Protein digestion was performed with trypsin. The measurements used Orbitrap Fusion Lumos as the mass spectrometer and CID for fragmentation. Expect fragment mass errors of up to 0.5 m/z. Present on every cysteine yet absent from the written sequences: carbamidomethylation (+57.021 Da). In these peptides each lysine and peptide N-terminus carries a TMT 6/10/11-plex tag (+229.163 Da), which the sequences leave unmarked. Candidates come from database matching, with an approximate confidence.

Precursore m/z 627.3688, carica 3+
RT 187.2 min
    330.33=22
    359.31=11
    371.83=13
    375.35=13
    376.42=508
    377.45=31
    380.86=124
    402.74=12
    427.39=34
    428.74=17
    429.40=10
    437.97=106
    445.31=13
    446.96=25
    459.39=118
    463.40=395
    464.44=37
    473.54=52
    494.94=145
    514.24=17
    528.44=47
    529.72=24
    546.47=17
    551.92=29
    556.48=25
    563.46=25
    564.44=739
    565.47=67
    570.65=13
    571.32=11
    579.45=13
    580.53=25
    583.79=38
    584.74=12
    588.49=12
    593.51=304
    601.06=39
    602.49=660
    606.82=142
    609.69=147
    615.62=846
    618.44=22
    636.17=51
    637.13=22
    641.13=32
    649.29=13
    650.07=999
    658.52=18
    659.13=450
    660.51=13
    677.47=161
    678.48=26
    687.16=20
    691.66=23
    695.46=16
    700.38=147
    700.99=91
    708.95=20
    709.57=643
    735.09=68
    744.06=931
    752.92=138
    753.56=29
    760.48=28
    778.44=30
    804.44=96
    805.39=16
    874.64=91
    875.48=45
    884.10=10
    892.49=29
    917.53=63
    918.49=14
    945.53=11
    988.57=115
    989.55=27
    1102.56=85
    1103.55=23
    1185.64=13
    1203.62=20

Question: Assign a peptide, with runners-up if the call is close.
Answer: FQIGELANTLTSK (99%)

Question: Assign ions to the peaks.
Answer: y_1 = 376.42, y_2 = 463.40, y_3 = 564.44, y_4 = 677.47, y_5 = 778.44, y_6 = 892.49, y_6²⁺ = 446.96, b_3 = 618.44, b_5 = 804.44, b_6 = 917.53, b_6²⁺ = 459.39, b_7 = 988.57, b_7²⁺ = 494.94, b_8 = 1102.56, b_8²⁺ = 551.92, b_9 = 1203.62, b_9²⁺ = 602.49, b_10²⁺ = 659.13, b_11²⁺ = 709.57, y_5-H2O = 760.48, y_6-H2O = 874.64, y_6-H2O²⁺ = 437.97, b_9-H2O²⁺ = 593.51, b_10-H2O²⁺ = 650.07, b_11-H2O²⁺ = 700.38, b_12²⁺ or y_12²⁺ = 752.92, y_2 iso1 = 464.44, y_3 iso1 = 565.47, y_4 iso1 = 678.48, b_5 iso1 = 805.39, y_6-H2O iso1 = 875.48, b_6 iso1 = 918.49, b_7 iso1 = 989.55, b_8 iso1 = 1103.55

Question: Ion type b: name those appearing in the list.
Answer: b3, b5, b6, b7, b8, b9, b10 and b11.

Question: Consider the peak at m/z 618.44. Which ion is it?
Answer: The annotation at m/z 618.44 is b_3, which stands for the first 3 residues (FQI), charge 1+.

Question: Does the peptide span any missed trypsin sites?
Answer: No.